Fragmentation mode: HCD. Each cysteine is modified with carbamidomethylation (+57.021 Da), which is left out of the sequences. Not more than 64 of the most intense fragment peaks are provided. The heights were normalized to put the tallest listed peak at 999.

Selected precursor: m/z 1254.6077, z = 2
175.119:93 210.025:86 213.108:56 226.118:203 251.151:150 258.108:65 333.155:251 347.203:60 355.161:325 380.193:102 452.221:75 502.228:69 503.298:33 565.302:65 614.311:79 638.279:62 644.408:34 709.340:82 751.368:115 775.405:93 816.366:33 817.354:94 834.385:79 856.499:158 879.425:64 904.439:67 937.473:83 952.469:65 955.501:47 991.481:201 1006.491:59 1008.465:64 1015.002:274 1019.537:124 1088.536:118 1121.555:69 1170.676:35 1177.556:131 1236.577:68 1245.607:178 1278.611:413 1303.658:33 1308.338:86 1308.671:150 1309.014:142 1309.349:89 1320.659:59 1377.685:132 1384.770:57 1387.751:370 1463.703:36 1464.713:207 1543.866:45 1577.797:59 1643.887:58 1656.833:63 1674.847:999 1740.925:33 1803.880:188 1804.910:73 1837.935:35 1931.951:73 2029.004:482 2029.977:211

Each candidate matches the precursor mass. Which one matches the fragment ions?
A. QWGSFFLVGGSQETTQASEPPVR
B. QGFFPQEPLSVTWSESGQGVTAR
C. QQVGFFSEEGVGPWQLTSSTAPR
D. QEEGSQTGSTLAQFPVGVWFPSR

B, QGFFPQEPLSVTWSESGQGVTAR. The counts of b and y ions that match are 1 for A, 19 for B, 1 for C and 2 for D.

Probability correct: 0.99
Ions assigned: 175.119 = y1, 226.118 = internal PQ, 258.108 = internal QE, 333.155 = b3, 347.203 = y3, 355.161 = internal PQE, 502.228 = internal FPQE, 503.298 = y5, 565.302 = internal PQEPL, 775.405 = y8, 816.366 = b7-H2O, 817.354 = b7-NH3, 834.385 = b7, 904.439 = y9, 991.481 = y10, 1006.491 = y19-NH3++, 1015.002 = y19++, 1088.536 = y20++, 1177.556 = y11, 1245.607 = p-H2O++, 1278.611 = y12, 1377.685 = y13, 1464.713 = y14, 1577.797 = y15, 1656.833 = y16-H2O, 1674.847 = y16, 1803.880 = y17, 1931.951 = y18, 2029.004 = y19